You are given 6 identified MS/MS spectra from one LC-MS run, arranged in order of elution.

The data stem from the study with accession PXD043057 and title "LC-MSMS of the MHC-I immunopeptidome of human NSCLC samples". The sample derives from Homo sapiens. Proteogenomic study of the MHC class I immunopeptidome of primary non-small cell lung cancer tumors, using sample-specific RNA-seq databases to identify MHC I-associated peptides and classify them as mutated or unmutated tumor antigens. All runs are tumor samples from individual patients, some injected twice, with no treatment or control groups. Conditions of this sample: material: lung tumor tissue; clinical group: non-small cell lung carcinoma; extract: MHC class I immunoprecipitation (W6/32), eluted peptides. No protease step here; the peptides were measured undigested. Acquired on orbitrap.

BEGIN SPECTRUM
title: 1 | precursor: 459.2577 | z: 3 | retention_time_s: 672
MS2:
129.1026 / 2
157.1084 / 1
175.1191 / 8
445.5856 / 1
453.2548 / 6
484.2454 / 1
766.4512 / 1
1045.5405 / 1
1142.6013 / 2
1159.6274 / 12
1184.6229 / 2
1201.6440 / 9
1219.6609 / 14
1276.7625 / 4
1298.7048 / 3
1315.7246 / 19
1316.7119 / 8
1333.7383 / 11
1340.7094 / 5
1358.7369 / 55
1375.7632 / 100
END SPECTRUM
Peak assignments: 157.11 b2^2 | 175.12 y1 | 453.25 prec-H2O^3 | 484.25 b4-NH3 | 1045.54 b10 | 1184.62 b11-NH3 | 1201.64 b11 | 1219.66 y11 | 1375.76 prec
Match: RRMGPPVGGHRR
P(correct): 0.90
Monoisotopic mass: 1374.7527 Da; Precursor mass error: -1.1 ppm; Explained intensity: 54%; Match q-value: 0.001; From protein: Heterogeneous nuclear ribonucleoprotein L (HNRNPL, P14866); Position in protein: 343-354; Observed mass: 1374.751 Da

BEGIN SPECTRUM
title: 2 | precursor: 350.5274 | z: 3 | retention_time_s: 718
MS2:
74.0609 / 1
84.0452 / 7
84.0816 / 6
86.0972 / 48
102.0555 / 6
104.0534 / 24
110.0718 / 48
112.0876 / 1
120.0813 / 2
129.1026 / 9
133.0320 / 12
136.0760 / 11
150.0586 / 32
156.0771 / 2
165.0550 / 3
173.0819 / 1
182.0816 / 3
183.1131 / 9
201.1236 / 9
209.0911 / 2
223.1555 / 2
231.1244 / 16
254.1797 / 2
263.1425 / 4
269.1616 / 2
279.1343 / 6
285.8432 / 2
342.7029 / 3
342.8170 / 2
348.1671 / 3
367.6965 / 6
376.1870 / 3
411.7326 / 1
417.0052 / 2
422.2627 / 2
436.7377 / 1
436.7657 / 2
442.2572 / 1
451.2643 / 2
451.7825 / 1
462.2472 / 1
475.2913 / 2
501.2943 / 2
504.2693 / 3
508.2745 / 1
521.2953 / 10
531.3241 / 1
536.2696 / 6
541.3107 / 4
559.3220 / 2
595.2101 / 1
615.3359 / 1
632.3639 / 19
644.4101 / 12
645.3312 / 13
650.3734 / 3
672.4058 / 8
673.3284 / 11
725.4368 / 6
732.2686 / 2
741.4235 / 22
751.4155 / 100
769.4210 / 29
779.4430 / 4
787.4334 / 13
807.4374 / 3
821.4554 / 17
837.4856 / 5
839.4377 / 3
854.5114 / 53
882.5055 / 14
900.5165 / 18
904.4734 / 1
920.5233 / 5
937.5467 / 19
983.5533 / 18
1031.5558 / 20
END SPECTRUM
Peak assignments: 84.05 immonium E-H2O | 84.08 immonium K-NH3 | 86.10 immonium L/I | 102.06 a1 | 104.05 immonium M | 110.07 immonium H | 112.09 immonium R-NH3 | 150.06 y1 | 201.12 a2 | 263.14 y2 | 342.70 y5^2 | 348.17 b3-H2O | 422.26 internal-HRK | 504.27 b4-H2O | 559.32 internal-HRKH | 632.36 b5-H2O | 650.37 b5 | 769.42 b6-H2O | 787.43 b6 | 821.46 y6 | 882.51 b7-H2O | 900.52 b7 | 920.52 y7
Match: EVHRKHIM
P(correct): 0.99
Monoisotopic mass: 1048.5600 Da; Precursor mass error: +0.3 ppm; Explained intensity: 42%; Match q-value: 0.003; From protein: Large ribosomal subunit protein uL18 (RPL5, P46777); Position in protein: 193-200; Observed mass: 1048.560 Da

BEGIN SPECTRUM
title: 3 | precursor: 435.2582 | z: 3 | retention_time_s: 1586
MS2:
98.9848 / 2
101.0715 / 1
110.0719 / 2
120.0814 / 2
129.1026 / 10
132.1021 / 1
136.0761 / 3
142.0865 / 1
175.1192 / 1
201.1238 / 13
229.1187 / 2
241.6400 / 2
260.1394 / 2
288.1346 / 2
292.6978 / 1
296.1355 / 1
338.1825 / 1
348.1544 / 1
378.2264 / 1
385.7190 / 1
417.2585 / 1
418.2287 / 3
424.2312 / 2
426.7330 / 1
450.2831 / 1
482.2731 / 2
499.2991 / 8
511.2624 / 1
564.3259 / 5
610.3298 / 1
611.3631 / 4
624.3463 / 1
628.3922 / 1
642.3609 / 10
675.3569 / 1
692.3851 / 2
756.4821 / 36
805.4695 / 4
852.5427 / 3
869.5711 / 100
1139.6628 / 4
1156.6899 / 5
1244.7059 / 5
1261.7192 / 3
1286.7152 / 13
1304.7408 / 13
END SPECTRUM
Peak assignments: 101.07 immonium Q | 120.08 immonium F | 241.64 b4-NH3^2 | 338.18 y5-NH3^2 | 450.28 y3 | 482.27 b4-NH3 | 499.30 b4 | 564.33 y4 | 675.36 y5-NH3 | 692.39 y5 | 805.47 y6
Match: KRVDIQNKRF
P(correct): 0.90
Monoisotopic mass: 1302.7521 Da; Precursor mass error: +0.5 ppm; Explained intensity: 11%; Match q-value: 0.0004; From protein: Transcriptional activator protein Pur-alpha (PURA, Q00577); Position in protein: 64-73; Observed mass: 1302.753 Da

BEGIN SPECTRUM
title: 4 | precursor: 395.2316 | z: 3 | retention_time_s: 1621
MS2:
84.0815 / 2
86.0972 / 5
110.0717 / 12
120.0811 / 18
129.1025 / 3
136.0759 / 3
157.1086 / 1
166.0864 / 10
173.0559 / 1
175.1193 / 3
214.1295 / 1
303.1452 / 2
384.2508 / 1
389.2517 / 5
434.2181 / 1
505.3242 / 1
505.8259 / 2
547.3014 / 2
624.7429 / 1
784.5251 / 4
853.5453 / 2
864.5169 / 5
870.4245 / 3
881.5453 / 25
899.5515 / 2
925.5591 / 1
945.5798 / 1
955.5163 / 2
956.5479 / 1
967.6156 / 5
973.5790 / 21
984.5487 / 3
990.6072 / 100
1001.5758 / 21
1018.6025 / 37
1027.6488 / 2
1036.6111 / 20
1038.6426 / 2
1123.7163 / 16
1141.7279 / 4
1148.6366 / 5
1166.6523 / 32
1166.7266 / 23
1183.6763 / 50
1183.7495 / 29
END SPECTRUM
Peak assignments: 84.08 immonium K-NH3 | 86.10 immonium L/I | 110.07 immonium H | 120.08 immonium F | 157.11 b2^2 | 166.09 y1 | 214.13 b3^2 | 303.15 y2 | 384.25 b6^2 | 853.55 a7 | 864.52 b7-NH3 | 881.55 b7 | 990.61 a8 | 1001.58 b8-NH3 | 1018.60 b8 | 1183.68 prec
Match: RRNKVLNHF
P(correct): 0.99
Monoisotopic mass: 1182.6734 Da; Precursor mass error: -0.4 ppm; Explained intensity: 59%; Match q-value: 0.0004; From protein: General transcription factor IIF subunit 1 (GTF2F1, P35269); Position in protein: 166-174; Observed mass: 1182.673 Da

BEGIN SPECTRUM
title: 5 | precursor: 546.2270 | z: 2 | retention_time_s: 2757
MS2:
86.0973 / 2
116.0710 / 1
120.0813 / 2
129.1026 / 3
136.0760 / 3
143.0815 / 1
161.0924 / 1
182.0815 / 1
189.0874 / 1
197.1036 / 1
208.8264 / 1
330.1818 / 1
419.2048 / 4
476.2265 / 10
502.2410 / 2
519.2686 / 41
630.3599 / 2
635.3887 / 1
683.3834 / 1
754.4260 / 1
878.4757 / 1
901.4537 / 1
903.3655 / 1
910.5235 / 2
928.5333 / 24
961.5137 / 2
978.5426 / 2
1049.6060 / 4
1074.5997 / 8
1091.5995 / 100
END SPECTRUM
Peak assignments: 120.08 immonium F | 136.08 immonium Y | 161.09 a2 | 182.08 y1 | 189.09 b2 | 903.37 y7
Match: STDNFNCKY
P(correct): 0.85
Monoisotopic mass: 1090.4390 Da; Precursor mass error: +0.4 ppm; Explained intensity: 4%; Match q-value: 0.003; From protein: FYVE, RhoGEF and PH domain-containing protein 6 (FGD6, Q6ZV73); Position in protein: 89-97; Observed mass: 1090.439 Da
Apparently also in the isolation window: GRNELIARY/2 at m/z 546.30, with 635.39 y5 | 683.38 b6 | 754.43 b7 | 878.48 y7 | 910.52 b8

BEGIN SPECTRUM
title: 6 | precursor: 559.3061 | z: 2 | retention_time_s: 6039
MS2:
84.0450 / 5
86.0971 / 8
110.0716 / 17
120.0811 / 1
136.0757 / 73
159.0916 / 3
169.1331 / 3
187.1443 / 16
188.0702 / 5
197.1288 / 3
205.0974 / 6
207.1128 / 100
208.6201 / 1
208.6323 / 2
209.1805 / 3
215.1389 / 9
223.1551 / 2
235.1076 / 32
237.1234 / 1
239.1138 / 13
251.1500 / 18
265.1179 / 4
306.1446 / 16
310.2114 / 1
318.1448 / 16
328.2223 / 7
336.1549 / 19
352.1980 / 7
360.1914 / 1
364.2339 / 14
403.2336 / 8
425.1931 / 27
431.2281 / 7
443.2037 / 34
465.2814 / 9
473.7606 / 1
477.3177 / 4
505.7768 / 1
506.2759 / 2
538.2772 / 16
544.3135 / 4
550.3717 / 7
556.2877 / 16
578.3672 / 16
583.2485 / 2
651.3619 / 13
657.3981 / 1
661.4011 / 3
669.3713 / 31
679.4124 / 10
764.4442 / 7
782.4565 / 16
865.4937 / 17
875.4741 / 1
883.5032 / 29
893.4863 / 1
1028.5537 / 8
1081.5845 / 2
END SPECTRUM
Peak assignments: 86.10 immonium L/I | 110.07 immonium H | 136.08 immonium Y | 159.09 immonium W | 187.14 internal-TL-CO | 197.13 internal-TL-H2O | 205.10 y1 | 207.11 a2 | 215.14 internal-TL | 223.16 internal-LH-CO | 235.11 b2 | 237.12 internal-YT-CO | 239.11 internal-HT | 251.15 internal-LH | 265.12 internal-YT | 306.14 y2 | 310.21 internal-TLL-H2O | 318.14 b3-H2O | 328.22 internal-TLL | 336.15 b3 | 352.20 internal-LHT | 364.23 internal-LLH | 425.19 y3-H2O | 431.23 b4-H2O | 443.20 y3 | 465.28 internal-LLHT | 477.32 internal-LLLH | 538.28 y4-H2O | 544.31 b5-H2O | 556.29 y4 | 651.36 y5-H2O | 657.40 b6-H2O | 669.37 y5 | 764.44 y6-H2O | 782.46 y6 | 865.49 y7-H2O | 883.50 y7 | 1028.55 y8-H2O
Match: AYTLLLHTW
P(correct): 0.99
Monoisotopic mass: 1116.5968 Da; Precursor mass error: +0.8 ppm; Explained intensity: 89%; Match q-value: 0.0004; From protein: Dedicator of cytokinesis protein 2 (DOCK2, Q92608); Position in protein: 1241-1249; Observed mass: 1116.598 Da